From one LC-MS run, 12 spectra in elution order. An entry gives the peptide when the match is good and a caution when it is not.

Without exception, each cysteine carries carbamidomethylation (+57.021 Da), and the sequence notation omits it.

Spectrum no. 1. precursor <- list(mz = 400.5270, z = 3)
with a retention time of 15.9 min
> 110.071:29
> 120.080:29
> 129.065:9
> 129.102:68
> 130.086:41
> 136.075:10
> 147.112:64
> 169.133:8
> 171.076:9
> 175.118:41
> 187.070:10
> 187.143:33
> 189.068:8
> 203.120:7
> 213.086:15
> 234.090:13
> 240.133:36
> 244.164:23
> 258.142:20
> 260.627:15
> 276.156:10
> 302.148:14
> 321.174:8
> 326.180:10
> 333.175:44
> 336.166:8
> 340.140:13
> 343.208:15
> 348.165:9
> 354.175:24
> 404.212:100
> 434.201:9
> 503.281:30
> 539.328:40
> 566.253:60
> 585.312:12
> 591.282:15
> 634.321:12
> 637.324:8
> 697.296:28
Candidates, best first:
* [Glu->pyro-Glu]-EKNPDMVAGEK (70%)
* another sequence or form (30%)
Labelled peaks:
147.112  y1
276.156  y2
333.175  y3
404.212  y4
503.281  y5
634.321  y6
240.133  b2
354.175  b3
566.253  b5
697.296  b6
434.201  b8++
129.102  y1-H2O
130.086  y1-NH3
258.142  y2-H2O
336.166  b3-H2O
326.180  a3
129.065  internal AG
187.070  internal GE
213.086  internal PD

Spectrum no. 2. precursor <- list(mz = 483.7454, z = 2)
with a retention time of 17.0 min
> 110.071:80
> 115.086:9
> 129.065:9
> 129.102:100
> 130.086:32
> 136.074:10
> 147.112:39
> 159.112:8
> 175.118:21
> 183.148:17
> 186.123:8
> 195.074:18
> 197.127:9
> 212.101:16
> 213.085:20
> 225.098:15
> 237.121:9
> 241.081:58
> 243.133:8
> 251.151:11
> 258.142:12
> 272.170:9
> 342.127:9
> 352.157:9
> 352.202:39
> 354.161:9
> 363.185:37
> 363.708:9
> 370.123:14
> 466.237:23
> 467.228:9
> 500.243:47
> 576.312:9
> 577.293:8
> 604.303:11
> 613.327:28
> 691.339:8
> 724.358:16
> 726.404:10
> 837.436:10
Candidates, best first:
* EE[Dehydrated]LLHSEK (50%)
* E[Dehydrated]ELLHSEK (40%)
Labelled peaks (top candidate):
147.112  y1
363.185  y3
500.243  y4
613.327  y5
726.404  y6
363.708  y6++
837.436  y7
241.081  b2
354.161  b3
604.303  b5
691.339  b6
129.102  y1-H2O
130.086  y1-NH3
258.142  y2-H2O
213.085  a2
576.312  a5
225.098  internal HS
251.151  internal LH
110.071  imm(H)

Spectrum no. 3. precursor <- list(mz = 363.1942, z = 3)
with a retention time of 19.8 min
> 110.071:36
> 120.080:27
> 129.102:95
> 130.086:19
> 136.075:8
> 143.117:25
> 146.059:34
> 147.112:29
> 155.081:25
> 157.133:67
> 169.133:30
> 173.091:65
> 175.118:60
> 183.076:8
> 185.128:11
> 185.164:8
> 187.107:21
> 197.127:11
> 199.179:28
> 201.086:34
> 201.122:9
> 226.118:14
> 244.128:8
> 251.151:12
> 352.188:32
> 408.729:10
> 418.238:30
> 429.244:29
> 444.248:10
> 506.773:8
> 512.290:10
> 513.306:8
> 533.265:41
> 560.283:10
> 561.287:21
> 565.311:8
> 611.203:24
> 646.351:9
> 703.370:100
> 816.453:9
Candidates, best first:
* AEAIGIDKDR (99%)
Formula: C45H78N14O17
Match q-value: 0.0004
Labelled peaks:
175.118  y1
418.238  y3
533.265  y4
646.351  y5
703.370  y6
352.188  y6++
816.453  y7
408.729  y7++
444.248  y8++
201.086  b2
183.076  b2-H2O
173.091  a2
244.128  a3

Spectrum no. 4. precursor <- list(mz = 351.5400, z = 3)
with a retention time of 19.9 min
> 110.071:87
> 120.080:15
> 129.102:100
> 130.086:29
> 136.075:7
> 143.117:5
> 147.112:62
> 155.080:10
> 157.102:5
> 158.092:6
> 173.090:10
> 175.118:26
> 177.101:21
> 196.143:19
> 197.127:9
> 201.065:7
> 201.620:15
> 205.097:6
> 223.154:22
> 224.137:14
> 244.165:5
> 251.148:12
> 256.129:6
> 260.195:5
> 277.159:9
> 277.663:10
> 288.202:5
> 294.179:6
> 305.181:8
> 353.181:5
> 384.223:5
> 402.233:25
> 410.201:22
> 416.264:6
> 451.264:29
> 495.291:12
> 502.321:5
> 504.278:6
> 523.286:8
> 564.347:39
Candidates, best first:
* QLE[Dehydrated]GLKPGTK (55%)
* another sequence or form (45%)
Labelled peaks:
147.112  y1
305.181  y3
402.233  y4
201.620  y4++
353.181  b3
410.201  b4
523.286  b5
129.102  y1-H2O
130.086  y1-NH3
384.223  y4-H2O
224.137  b2-H2O
495.291  a5
256.129  internal PGT

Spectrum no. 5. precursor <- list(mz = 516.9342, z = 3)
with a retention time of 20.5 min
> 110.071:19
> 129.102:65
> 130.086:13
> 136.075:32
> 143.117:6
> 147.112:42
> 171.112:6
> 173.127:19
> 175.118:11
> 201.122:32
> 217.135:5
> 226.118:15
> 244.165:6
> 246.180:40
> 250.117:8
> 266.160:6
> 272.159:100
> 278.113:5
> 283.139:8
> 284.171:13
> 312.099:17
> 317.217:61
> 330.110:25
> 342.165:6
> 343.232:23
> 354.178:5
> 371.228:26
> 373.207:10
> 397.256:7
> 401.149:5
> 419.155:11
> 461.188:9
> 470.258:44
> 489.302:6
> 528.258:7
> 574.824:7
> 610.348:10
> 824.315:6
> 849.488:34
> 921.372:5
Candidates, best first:
* [Glu->pyro-Glu]-ESMAGNKPANAVLHK (60%)
* another sequence or form (40%)
Labelled peaks:
147.112  y1
284.171  y2
397.256  y3
849.488  y8
489.302  y9++
574.824  y11++
610.348  y12++
330.110  b3
401.149  b4
129.102  y1-H2O
130.086  y1-NH3
266.160  y2-H2O
312.099  b3-H2O
283.139  internal PAN
354.178  internal PANA
110.071  imm(H)

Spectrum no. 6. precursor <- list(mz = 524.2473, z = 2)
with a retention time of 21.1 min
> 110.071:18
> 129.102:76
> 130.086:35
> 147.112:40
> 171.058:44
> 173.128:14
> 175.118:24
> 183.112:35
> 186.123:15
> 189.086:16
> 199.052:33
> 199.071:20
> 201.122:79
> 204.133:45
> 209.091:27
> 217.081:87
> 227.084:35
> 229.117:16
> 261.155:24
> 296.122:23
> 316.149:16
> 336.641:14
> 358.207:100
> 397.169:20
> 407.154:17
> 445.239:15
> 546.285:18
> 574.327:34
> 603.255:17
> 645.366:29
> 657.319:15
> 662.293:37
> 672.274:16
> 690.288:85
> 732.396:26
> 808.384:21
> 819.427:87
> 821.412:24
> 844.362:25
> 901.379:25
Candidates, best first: none found

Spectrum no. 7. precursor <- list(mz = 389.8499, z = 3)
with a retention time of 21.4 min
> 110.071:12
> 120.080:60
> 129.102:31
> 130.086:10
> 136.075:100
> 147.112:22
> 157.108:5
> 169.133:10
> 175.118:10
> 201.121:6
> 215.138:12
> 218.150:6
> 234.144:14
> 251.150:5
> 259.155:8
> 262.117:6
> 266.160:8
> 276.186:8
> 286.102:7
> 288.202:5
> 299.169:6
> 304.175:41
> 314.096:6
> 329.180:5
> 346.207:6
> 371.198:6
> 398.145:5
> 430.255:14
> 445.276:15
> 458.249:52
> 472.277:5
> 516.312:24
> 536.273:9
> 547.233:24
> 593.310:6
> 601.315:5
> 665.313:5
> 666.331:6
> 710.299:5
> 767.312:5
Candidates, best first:
* RFPGYD[Dehydrated]SESK (35%)
* RFPGYDS[Dehydrated]ESK (30%)
* RFPGYDSE[Dehydrated]SK (20%)
Labelled peaks (top candidate):
147.112  y1
234.144  y2
547.233  y5
710.299  y6
767.312  y7
304.175  b2
458.249  b4
129.102  y1-H2O
130.086  y1-NH3
430.255  a4
314.096  internal D[Dehydrated]SE
120.080  imm(F)
136.075  imm(Y)

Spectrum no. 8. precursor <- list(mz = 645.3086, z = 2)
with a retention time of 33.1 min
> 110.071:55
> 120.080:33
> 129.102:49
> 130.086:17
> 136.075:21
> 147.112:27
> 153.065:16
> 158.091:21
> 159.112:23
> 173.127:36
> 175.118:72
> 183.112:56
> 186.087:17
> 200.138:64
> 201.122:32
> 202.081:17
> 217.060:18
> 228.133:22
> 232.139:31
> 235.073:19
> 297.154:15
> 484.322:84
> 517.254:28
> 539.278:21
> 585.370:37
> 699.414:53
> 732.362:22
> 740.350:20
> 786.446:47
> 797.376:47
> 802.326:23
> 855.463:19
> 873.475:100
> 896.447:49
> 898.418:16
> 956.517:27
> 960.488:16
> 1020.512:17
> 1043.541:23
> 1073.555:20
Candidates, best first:
* M[Oxidation]S[Dehydrated]LDISAVQDGR (20%)
* M[Oxidation]SLD[Dehydrated]ISAVQDGR (15%)
* another sequence or form (65%)
Labelled peaks (top candidate):
175.118  y1
232.139  y2
732.362  y7
1073.555  y10
217.060  b2
158.091  y1-NH3
153.065  b2-CH4SO
797.376  b8-H2O

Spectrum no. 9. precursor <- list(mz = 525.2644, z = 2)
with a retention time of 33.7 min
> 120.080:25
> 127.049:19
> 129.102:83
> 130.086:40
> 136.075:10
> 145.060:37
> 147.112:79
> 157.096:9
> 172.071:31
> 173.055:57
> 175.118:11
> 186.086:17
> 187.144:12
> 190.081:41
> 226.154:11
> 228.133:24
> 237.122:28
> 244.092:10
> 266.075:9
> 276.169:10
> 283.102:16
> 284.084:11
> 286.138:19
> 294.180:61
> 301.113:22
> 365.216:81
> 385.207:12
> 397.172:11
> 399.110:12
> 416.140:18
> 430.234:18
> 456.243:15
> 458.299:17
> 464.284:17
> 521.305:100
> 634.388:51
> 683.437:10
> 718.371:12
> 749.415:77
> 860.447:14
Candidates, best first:
* N[Deamidated]GQDLGVAFK (95%)
Formula: C46H72N12O16
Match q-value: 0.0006
Labelled peaks:
147.112  y1
294.180  y2
365.216  y3
464.284  y4
521.305  y5
634.388  y6
749.415  y7
173.055  b2
301.113  b3
416.140  b4
129.102  y1-H2O
130.086  y1-NH3
276.169  y2-H2O
860.447  y8-NH3
430.234  y8-H2O++
283.102  b3-H2O
284.084  b3-NH3
399.110  b4-NH3
145.060  a2
157.096  internal GV
186.086  internal GQ
228.133  internal GVA
244.092  internal QD
286.138  internal DLG
385.207  internal DLGV
120.080  imm(F)

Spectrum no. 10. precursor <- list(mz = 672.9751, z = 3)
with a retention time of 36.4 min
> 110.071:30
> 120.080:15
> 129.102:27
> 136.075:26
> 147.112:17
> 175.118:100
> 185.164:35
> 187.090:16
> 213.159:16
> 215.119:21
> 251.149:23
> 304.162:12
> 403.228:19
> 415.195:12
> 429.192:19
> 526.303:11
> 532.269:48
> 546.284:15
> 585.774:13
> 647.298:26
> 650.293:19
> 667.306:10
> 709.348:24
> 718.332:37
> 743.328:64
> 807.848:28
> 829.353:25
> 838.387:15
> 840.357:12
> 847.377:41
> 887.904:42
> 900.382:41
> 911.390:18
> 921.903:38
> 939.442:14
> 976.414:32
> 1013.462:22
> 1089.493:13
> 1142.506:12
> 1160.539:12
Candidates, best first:
* M[Oxidation]LAERE[Dehydrated]EALEEADELDR (15%)
* M[Oxidation]LAEREE[Dehydrated]ALEEADELDR (15%)
* M[Oxidation]LAE[Dehydrated]REEALEEADELDR (15%)
* another sequence or form (55%)
Labelled peaks (top candidate):
175.118  y1
403.228  y3
532.269  y4
647.298  y5
718.332  y6
847.377  y7
976.414  y8
1089.493  y9
1160.539  y10
429.192  b7++
585.774  b10++
650.293  b11++
743.328  b13++
807.848  b14++
921.903  b16++
840.357  b7-NH3
911.390  b8-NH3
667.306  p-NH3+++

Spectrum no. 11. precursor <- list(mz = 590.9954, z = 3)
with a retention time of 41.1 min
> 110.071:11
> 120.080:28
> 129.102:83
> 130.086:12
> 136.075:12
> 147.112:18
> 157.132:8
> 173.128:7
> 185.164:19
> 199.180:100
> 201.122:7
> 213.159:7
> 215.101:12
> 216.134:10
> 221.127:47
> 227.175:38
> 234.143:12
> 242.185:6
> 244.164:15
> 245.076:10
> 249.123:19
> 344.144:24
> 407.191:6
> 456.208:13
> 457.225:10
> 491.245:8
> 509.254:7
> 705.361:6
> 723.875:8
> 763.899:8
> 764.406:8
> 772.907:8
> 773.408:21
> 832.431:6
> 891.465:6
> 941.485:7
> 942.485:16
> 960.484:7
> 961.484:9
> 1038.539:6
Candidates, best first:
* IIVDELKQE[Dehydrated]VISTSSK (20%)
* IIVDELKQEVIST[Dehydrated]SSK (5%)
* another sequence or form (75%)
Labelled peaks (top candidate):
147.112  y1
234.143  y2
509.254  y5
832.431  y8
772.907  y14++
227.175  b2
129.102  y1-H2O
130.086  y1-NH3
216.134  y2-H2O
491.245  y5-H2O
942.485  y9-H2O
763.899  y14-H2O++
199.180  a2
344.144  internal VDE
457.225  internal IVDE
764.406  y14-H2O++ isotope

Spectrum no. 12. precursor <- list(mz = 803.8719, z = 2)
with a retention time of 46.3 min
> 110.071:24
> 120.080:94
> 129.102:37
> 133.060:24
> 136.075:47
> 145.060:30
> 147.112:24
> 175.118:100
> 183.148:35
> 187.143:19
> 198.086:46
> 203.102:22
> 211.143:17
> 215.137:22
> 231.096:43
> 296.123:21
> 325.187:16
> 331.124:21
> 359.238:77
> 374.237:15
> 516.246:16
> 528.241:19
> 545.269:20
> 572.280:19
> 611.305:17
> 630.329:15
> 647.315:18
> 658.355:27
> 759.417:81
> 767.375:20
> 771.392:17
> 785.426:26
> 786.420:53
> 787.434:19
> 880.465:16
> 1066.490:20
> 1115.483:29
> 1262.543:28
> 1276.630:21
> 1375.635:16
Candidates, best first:
* GSADPLNSAFHLTYN (85%)
* another sequence or form (15%)
Formula: C71H103N19O24
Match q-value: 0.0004
Labelled peaks:
133.060  y1
296.123  y2
647.315  y5
1066.490  y9
1276.630  y11
145.060  b2
331.124  b4
198.086  b3-H2O
325.187  internal PLN
110.071  imm(H)
120.080  imm(F)
136.075  imm(Y)

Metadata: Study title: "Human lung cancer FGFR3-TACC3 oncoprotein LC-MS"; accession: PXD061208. Source organism: Homo sapiens. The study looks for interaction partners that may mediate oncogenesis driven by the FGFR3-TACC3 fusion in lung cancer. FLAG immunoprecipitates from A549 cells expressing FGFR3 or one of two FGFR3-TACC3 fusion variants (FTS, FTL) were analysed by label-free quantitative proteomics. Recorded for this sample: strain: A549; material: cell lysate immunoprecipitate; genotype: FGFR3 overexpression; extract: anti-FLAG immunoprecipitation. Digest: trypsin. Fragmentation was carried out by HCD, with Orbitrap Exploris 480 as the instrument.